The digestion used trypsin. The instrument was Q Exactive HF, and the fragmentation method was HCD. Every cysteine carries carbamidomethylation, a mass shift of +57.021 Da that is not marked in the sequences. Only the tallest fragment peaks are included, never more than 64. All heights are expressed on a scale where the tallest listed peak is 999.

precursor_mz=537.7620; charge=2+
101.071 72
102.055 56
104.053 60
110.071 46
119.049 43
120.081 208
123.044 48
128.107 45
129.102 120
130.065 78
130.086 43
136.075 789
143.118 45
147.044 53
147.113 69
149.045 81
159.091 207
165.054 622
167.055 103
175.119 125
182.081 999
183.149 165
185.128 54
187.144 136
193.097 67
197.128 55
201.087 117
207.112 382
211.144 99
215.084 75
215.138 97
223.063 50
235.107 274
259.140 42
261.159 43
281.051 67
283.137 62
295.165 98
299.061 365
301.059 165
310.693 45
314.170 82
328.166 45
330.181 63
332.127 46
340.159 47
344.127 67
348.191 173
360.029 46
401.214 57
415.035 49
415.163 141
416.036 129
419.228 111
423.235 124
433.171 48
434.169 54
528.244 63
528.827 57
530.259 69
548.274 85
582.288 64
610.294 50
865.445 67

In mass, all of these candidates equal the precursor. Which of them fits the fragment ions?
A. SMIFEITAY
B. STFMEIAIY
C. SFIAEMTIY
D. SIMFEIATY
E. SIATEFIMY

C, peptide SFIAEMTIY. Compare the matched b and y ions: 1 for A, 2 for B, 6 for C, 1 for D and 1 for E.

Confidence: firm, 99%
Explained peaks: imm. E (102.055) | imm. M (104.053) | imm. F (120.081) | imm. Y (136.075) | y1 (182.081) | IA internal (185.128) | TI-CO internal (187.144) | TI-H2O internal (197.128) | AE internal (201.087) | a2 (207.112) | TI internal (215.138) | b2 (235.107) | FI internal (261.159) | y2 (295.165) | IAE internal (314.170) | b3-H2O (330.181) | AEM internal (332.127) | b3 (348.191) | b4-H2O (401.214) | b4 (419.228) | b5-H2O (530.259) | b5 (548.274)